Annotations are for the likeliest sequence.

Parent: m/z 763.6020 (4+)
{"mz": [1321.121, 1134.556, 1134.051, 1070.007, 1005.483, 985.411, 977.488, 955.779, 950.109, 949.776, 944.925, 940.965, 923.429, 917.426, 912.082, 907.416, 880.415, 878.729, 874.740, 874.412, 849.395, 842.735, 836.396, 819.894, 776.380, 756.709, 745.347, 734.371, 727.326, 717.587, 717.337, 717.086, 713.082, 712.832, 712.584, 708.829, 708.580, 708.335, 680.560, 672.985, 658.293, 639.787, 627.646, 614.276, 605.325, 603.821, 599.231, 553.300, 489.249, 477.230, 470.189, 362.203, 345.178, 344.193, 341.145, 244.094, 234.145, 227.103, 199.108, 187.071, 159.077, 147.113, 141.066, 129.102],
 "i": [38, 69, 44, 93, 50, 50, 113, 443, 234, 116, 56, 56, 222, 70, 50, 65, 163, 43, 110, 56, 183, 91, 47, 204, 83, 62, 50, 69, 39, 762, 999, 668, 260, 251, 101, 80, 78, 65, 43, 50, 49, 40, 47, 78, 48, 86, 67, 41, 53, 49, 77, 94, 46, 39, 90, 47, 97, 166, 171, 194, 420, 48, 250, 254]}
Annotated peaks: y1 at 147.113 | y2 at 234.145 | y3 at 362.203 | y4 at 477.230 | y5 at 605.325 | y6 at 734.371 | y7 at 849.395 | y8 at 977.488 | y8++ at 489.249 | y9++ at 553.300 | y10++ at 603.821 | y13++ at 776.380 | y14++ at 819.894 | y16++ at 940.965 | y16+++ at 627.646 | y17++ at 1005.483 | y18++ at 1070.007 | y19++ at 1134.051 | y22+++ at 880.415 | y23+++ at 923.429 | y24+++ at 955.779 | y24++++ at 717.086 | b2 at 187.071 | y1-H2O at 129.102 | y3-H2O at 344.193 | y3-NH3 at 345.178 | y6-NH3 at 717.337 | a2 at 159.077 | int. EP-CO at 199.108 | int. EP at 227.103 | int. EN at 244.094 | int. PEN at 341.145 | int. EPEN at 470.189 | int. PENEE at 599.231 | int. PENEEK at 727.326 | y19++ iso1 at 1134.556
Plausible peptides: {"GEPENEEKEENKSSEETKKDEKDQSK": "99%"}
Elemental formula: C122H199N35O56
Calculated monoisotopic mass: 3050.3800 Da
Share of listed intensity explained: 63%
From protein: Heterochromatin protein 1-binding protein 3 (HP1BP3, Q5SSJ5)

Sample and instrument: Origin (species): Homo sapiens. Conditions of this sample: clinical group: histologically normal; time: fetal; material: gut; extract: basic reversed-phase peptide fractionation; method: basic reversed-phase fractionation, LTQ Orbitrap Elite; fraction: 18. The sample was digested using trypsin. MS/MS fragmentation: HCD.